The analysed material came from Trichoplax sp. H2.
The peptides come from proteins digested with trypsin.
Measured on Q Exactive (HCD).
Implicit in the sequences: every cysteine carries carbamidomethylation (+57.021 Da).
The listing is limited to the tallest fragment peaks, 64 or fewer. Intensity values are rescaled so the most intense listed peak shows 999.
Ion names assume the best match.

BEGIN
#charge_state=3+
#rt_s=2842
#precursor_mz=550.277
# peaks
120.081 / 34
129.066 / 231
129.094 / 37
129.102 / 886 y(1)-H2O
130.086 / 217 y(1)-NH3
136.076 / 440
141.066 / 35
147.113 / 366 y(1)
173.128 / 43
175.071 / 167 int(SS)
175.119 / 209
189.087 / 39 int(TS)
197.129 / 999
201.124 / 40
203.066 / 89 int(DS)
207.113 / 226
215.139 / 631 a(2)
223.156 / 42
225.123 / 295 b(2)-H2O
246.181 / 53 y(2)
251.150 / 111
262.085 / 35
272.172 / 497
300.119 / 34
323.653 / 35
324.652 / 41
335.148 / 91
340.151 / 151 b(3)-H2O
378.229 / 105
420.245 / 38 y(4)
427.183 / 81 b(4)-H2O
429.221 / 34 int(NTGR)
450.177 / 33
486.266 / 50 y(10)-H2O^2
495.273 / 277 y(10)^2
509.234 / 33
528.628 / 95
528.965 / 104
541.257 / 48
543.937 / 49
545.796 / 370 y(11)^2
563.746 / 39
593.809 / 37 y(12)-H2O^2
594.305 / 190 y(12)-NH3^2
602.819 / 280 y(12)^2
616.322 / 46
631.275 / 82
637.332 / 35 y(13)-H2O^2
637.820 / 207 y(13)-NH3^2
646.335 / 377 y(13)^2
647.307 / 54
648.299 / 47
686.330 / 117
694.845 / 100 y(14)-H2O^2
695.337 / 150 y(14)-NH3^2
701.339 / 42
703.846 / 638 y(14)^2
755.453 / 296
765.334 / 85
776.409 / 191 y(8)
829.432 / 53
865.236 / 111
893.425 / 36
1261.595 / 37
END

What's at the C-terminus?
Lysine, symbol K.

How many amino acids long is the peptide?
It has 16 residues.

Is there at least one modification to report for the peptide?
None.

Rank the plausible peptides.
EIDSNTGRPGTTSSVK (prob. 0.99)

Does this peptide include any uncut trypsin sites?
Count: 0.